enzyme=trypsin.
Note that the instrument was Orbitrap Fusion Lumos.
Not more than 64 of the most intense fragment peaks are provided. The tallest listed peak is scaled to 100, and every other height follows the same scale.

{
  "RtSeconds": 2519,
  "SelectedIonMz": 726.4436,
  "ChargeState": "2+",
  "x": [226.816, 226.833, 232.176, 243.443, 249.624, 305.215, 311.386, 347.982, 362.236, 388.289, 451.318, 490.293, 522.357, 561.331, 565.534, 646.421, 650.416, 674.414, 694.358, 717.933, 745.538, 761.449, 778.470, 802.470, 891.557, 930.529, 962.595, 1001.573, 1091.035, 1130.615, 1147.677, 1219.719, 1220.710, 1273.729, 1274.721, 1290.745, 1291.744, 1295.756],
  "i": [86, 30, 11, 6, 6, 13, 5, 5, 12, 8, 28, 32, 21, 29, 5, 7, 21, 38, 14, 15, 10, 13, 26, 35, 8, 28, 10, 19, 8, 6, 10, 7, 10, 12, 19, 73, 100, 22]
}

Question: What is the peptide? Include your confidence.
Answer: [+304.2071]-GQALQQAK[+304.2071] (high)

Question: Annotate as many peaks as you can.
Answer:
* 305.215 = whole tag
* 362.236 = b1
* 451.318 = y1
* 490.293 = b2
* 522.357 = y2
* 561.331 = b3
* 646.421 = a4
* 650.416 = y3
* 674.414 = b4
* 717.933 = p-NH3++
* 761.449 = y4-NH3
* 778.470 = y4
* 802.470 = b5
* 891.557 = y5
* 930.529 = b6
* 962.595 = y6
* 1001.573 = b7

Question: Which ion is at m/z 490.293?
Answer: m/z 490.293, ion b2, the first 2 residues (GQ), charge 1+.